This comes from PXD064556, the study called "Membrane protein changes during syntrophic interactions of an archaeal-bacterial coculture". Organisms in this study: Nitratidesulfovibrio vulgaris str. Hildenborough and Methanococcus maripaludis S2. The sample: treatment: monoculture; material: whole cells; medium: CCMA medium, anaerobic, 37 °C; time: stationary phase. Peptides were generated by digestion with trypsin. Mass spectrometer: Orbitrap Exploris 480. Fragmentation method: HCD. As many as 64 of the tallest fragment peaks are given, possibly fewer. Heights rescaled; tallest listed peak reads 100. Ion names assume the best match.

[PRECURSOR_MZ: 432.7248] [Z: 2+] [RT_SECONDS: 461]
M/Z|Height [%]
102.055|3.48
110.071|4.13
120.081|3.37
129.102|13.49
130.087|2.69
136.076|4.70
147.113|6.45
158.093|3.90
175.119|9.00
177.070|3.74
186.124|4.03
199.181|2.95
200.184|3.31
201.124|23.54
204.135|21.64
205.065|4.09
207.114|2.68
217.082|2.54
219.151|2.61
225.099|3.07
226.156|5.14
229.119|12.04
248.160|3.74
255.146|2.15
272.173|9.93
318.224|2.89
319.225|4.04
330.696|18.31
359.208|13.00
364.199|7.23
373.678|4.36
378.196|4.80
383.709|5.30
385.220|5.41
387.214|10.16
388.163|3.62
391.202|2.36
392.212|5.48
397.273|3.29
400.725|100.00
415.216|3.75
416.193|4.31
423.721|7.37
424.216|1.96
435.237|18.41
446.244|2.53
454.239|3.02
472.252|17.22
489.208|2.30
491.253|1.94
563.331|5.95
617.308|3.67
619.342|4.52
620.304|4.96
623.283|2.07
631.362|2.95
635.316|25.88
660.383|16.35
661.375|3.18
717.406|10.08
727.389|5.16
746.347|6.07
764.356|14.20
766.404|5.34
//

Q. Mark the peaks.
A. 136.076 is Imm-Y; 158.093 is y1-NH3; 175.119 is y1; 177.070 is a2; 205.065 is b2; 255.146 is y2-NH3; 272.173 is y2; 330.696 is y5++; 359.208 is y6++; 400.725 is precursor-CH4SO++; 423.721 is precursor-H2O++; 424.216 is precursor-NH3++; 435.237 is y3; 446.244 is int(GPKY); 563.331 is y4; 660.383 is y5; 717.406 is y6

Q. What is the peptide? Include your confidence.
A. {"M[+15.9949]GPKYPR": "99%"}

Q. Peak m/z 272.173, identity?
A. m/z 272.173 is identified as y2, representing the last 2 residues (PR), charge 1+.

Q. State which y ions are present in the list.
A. y1, y2, y3, y4, y5 and y6.

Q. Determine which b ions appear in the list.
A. b2.

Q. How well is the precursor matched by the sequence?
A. +3.1 ppm, based on a calculated m/z of 432.7235.